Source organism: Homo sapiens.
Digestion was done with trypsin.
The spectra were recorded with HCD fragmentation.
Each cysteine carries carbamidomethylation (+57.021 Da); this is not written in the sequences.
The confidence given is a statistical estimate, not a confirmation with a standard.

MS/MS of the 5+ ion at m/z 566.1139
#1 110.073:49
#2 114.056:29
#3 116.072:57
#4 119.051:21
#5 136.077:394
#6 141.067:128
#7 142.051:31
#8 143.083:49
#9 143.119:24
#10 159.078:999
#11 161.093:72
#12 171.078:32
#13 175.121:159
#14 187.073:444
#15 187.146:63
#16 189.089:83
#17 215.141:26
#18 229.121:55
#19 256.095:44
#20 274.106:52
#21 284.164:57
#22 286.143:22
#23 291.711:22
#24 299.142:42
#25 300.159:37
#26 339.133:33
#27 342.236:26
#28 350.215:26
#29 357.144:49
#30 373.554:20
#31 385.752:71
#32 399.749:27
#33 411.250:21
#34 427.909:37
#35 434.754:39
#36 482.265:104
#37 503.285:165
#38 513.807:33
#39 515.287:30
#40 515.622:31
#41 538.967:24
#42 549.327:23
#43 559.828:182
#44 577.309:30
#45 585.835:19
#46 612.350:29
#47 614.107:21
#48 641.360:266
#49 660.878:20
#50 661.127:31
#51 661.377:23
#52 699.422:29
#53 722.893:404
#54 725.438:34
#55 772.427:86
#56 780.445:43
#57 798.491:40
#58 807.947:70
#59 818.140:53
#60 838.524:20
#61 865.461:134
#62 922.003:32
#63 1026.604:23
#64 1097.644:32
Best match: DASTLIRQVLDAVYYLHRMGIVHR, very strong, 99%
Modified residues: none
Precursor mass error: +7.4 ppm
Intensity explained: 82%
Bonds covered: 15 of 23
Precursor neutral mass: 2825.533 Da
Residues the ladder does not order: D1-A2, I6-V9, R18-I21, V22-H23
Assigned peaks:
110.073 H immonium
136.077 Y immonium
159.078 a2
161.093 int. ST-CO
171.078 int. ST-H2O
175.121 y1
187.073 b2
187.146 int. TL-CO
189.089 int. ST
215.141 int. TL
229.121 int. LD
256.095 b3-H2O
274.106 b3
286.143 int. DAV
300.159 int. LDA
357.144 b4-H2O
373.554 y9^3+
411.250 y3
427.909 y10^3+
434.754 y7^2+
482.265 y11^3+
503.285 y8^2+
515.287 y12^3+
515.622 y12^3+ M+1
538.967 y13^3+
549.327 b10^2+
559.828 y9^2+
577.309 y14^3+
641.360 y10^2+
722.893 y11^2+
772.427 y12^2+
780.445 y19^3+
807.947 y13^2+
818.140 y20^3+
865.461 y14^2+
922.003 y15^2+
1097.644 b10